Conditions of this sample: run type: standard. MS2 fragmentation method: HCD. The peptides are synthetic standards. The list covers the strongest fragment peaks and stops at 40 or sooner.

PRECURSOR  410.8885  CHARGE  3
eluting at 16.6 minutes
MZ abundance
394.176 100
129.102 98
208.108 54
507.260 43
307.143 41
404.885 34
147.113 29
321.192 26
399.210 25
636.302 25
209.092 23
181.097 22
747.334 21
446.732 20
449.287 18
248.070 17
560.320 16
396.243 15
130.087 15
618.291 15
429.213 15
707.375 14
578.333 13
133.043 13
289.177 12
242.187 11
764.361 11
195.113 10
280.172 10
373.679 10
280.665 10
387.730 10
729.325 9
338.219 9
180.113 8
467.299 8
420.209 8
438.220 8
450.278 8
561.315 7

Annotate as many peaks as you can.
129.102 is y1-18, 130.087 is y1-17, 133.043 is imm. C(cam), 147.113 is y1, 208.108 is b2-18, 209.092 is b2-17, 242.187 is int(IK), 248.070 is int(SC(+57.02)), 289.177 is b5-18^2, 307.143 is y2, 321.192 is b3-18, 373.679 is y6-18^2, 394.176 is y3, 404.885 is precursor-18^3, 438.220 is y7-17^2, 446.732 is y7^2, 449.287 is b4-18, 467.299 is b4, 507.260 is y4, 578.333 is b5-17, 618.291 is y5-18, 636.302 is y5, 707.375 is b6-17, 747.334 is y6-17, 764.361 is y6

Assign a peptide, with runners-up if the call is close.
  QPIKQELSC(+57.02)K 99%